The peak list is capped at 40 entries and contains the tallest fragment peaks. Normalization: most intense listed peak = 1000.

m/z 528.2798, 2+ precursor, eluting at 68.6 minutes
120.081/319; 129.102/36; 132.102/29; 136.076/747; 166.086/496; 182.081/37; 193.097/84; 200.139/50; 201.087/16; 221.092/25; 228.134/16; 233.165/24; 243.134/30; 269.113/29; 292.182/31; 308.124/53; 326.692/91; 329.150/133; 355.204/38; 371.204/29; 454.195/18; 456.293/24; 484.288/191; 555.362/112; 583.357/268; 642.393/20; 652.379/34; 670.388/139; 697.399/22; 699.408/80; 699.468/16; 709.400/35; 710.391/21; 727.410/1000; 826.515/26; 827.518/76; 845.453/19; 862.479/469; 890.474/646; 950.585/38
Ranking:
1) RDVLVSGYF | 99%
PTMs: none
Precursor mass error: +0.3 ppm
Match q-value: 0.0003
From protein: Sulfotransferase 2A1 (SULT2A1, Q06520)
Protein positions: 124-132
Organism: Homo sapiens
Residues the ladder does not order: R1-V3
Peak assignments:
ion	m/z
imm. F	120.081
imm. Y	136.076
y1	166.086
internal GY-CO	193.097
internal GY	221.092
b5++	292.182
internal SGY	308.124
b6-H2O++	326.692
y2	329.150
b7-H2O++	355.204
b3	371.204
a4	456.293
b4	484.288
a5	555.362
b5	583.357
a6	642.393
b6-H2O	652.379
b6	670.388
b7-H2O	709.400
b7	727.410
a8	862.479
b8	890.474

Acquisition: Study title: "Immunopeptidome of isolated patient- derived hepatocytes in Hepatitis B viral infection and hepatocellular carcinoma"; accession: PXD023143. Taxon: Homo sapiens. Conditions of this sample: extract: HLA-I bound peptides (immunoprecipitation). No digest: the peptides were measured without adding a protease. The instrument in this experiment was Orbitrap Fusion Lumos; ions were fragmented by HCD.